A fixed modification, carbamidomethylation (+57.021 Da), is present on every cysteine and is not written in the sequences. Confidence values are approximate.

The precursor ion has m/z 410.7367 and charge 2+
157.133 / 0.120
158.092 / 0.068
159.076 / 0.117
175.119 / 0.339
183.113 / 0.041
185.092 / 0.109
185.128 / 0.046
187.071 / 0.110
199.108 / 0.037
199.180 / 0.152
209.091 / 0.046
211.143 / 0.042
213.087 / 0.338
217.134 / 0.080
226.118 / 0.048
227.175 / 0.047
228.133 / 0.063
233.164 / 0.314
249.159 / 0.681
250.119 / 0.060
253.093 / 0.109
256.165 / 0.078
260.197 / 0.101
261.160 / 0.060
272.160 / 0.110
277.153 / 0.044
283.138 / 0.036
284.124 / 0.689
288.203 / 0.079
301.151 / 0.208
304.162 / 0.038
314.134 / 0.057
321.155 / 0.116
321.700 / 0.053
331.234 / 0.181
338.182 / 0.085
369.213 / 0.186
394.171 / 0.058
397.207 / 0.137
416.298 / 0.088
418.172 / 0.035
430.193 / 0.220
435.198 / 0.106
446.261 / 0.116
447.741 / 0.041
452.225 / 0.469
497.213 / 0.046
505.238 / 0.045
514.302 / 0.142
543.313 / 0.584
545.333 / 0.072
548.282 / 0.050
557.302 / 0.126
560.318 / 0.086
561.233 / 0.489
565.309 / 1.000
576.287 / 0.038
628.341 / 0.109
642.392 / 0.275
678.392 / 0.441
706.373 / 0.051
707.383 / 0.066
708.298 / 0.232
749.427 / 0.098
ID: AAILNYR
Conf.: 99%
Competing matches: -
Mods: none | Explained intensity: 29% | Source protein: Small-conductance mechanosensitive channel (SPO2323, Q5LR09) | Taxon: Ruegeria pomeroyi | Observed mass: 819.459 Da | Order not shown by the fragments: none
Fragment annotation:
157.133 / 0.120 ?
158.092 / 0.068 y1-NH3
159.076 / 0.117 ?
175.119 / 0.339 y1
183.113 / 0.041 ?
185.092 / 0.109 ?
185.128 / 0.046 ?
187.071 / 0.110 ?
199.108 / 0.037 ?
199.180 / 0.152 ?
209.091 / 0.046 ?
211.143 / 0.042 ?
213.087 / 0.338 ?
217.134 / 0.080 ?
226.118 / 0.048 ?
227.175 / 0.047 ?
228.133 / 0.063 ?
233.164 / 0.314 ?
249.159 / 0.681 ?
250.119 / 0.060 ?
253.093 / 0.109 ?
256.165 / 0.078 b3
260.197 / 0.101 ?
261.160 / 0.060 ?
272.160 / 0.110 ?
277.153 / 0.044 ?
283.138 / 0.036 ?
284.124 / 0.689 ?
288.203 / 0.079 ?
301.151 / 0.208 ?
304.162 / 0.038 ?
314.134 / 0.057 ?
321.155 / 0.116 y2-NH3
321.700 / 0.053 ?
331.234 / 0.181 ?
338.182 / 0.085 y2
369.213 / 0.186 ?
394.171 / 0.058 ?
397.207 / 0.137 ?
416.298 / 0.088 ?
418.172 / 0.035 ?
430.193 / 0.220 ?
435.198 / 0.106 y3-NH3
446.261 / 0.116 ?
447.741 / 0.041 ?
452.225 / 0.469 y3
497.213 / 0.046 ?
505.238 / 0.045 ?
514.302 / 0.142 ?
543.313 / 0.584 ?
545.333 / 0.072 ?
548.282 / 0.050 y4-NH3
557.302 / 0.126 ?
560.318 / 0.086 ?
561.233 / 0.489 ?
565.309 / 1.000 y4
576.287 / 0.038 ?
628.341 / 0.109 b6-H2O
642.392 / 0.275 ?
678.392 / 0.441 y5
706.373 / 0.051 ?
707.383 / 0.066 ?
708.298 / 0.232 ?
749.427 / 0.098 y6

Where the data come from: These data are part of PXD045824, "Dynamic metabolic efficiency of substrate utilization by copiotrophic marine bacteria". The study's record names Alteromonas macleodii and Ruegeria pomeroyi DSS-3. Sample details: strain: DSS-3; material: cells; medium: acetate. Proteins were digested with trypsin. Which instrument? Orbitrap Fusion.